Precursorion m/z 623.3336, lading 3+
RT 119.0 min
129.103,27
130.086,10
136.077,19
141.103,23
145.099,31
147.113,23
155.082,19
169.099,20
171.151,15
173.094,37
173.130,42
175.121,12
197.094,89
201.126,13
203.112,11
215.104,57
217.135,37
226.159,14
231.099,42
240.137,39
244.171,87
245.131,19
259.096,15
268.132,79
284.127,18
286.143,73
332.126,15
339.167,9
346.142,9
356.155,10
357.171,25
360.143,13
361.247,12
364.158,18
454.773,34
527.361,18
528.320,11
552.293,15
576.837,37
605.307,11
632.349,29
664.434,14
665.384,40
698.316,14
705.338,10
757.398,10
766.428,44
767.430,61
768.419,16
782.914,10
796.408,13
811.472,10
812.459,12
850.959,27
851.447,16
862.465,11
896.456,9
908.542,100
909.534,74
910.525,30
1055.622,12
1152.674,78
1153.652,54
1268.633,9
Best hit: [+42.0106]-ATAATEEPFPFHGLLPK, near certain
PTMs: acetylation on the N-terminus
Theoretical neutral mass: 1866.9516 Da
Mass error: +14.6 ppm
Bond coverage: 10 of 16
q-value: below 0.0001
Source protein: Tripeptidyl-peptidase 2 (TPP2, P29144)
Residues: 2-18
Taxon: Homo sapiens
Observed mass: 1866.979 Da
Ions assigned:
129.103,27 = y1-H2O
130.086,10 = y1-NH3
136.077,19 = unassigned
141.103,23 = unassigned
145.099,31 = unassigned
147.113,23 = y1
155.082,19 = unassigned
169.099,20 = unassigned
171.151,15 = unassigned
173.094,37 = unassigned
173.130,42 = unassigned
175.121,12 = unassigned
197.094,89 = b2-H2O
201.126,13 = unassigned
203.112,11 = unassigned
215.104,57 = b2
217.135,37 = unassigned
226.159,14 = unassigned
231.099,42 = unassigned
240.137,39 = unassigned
244.171,87 = y2
245.131,19 = unassigned
259.096,15 = unassigned
268.132,79 = b3-H2O
284.127,18 = unassigned
286.143,73 = b3
332.126,15 = unassigned
339.167,9 = b4-H2O
346.142,9 = unassigned
356.155,10 = unassigned
357.171,25 = b4
360.143,13 = int. TEE
361.247,12 = unassigned
364.158,18 = unassigned
454.773,34 = y8²⁺
527.361,18 = y5
528.320,11 = y9²⁺
552.293,15 = int. PFHGL
576.837,37 = y10²⁺
605.307,11 = unassigned
632.349,29 = y11-H2O²⁺
664.434,14 = unassigned
665.384,40 = int. PFHGLL
698.316,14 = b7-H2O
705.338,10 = unassigned
757.398,10 = unassigned
766.428,44 = unassigned
767.430,61 = unassigned
768.419,16 = unassigned
782.914,10 = y14-H2O²⁺
796.408,13 = unassigned
811.472,10 = y7
812.459,12 = unassigned
850.959,27 = unassigned
851.447,16 = unassigned
862.465,11 = unassigned
896.456,9 = unassigned
908.542,100 = y8
909.534,74 = unassigned
910.525,30 = unassigned
1055.622,12 = y9
1152.674,78 = y10
1153.652,54 = unassigned
1268.633,9 = unassigned

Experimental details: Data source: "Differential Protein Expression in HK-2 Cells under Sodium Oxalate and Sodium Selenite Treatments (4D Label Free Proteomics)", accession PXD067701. Biological source: Homo sapiens. Recorded for this sample: strain: HK-2; material: cells. The peptides come from proteins digested with trypsin. Setup: Q Exactive, HCD.